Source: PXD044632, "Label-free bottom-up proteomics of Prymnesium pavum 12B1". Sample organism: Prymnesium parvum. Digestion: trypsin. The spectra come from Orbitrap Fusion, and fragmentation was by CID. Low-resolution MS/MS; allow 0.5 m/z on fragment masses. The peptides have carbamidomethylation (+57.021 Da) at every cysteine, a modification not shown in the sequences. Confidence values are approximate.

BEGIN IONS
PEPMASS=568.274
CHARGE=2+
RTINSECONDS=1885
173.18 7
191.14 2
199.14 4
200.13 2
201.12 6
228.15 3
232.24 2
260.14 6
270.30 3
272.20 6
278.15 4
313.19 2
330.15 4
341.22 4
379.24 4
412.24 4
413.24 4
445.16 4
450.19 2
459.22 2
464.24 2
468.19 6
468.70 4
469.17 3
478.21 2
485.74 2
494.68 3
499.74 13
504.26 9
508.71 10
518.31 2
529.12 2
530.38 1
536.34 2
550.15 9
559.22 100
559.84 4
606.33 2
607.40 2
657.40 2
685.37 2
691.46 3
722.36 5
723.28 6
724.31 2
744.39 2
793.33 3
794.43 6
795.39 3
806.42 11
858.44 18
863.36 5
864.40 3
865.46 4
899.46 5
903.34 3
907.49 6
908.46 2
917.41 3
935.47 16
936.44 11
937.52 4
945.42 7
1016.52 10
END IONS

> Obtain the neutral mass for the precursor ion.
1134.533 Da, where the mass equals 2 times (m/z − 1.00728).

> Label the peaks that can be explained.
191.14 y2 +AT, 278.15 y3 +S, 691.46 y7, 806.42 y8 +D, 935.47 y9 +E, 468.19 y9++, 201.12 b2 +SL, 330.15 b3 +E, 445.16 b4 +D, 858.44 b8, 945.42 b9 +S, 1016.52 b10 +A, 508.71 b10++, 260.14 y3-H2O, 499.74 b10-H2O++, 559.22 prec-H2O++, 936.44 y9 M+1

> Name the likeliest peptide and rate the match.
SLEDGKEVSAT (high, 99%)

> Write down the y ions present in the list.
y2, y3, y7, y8 and y9.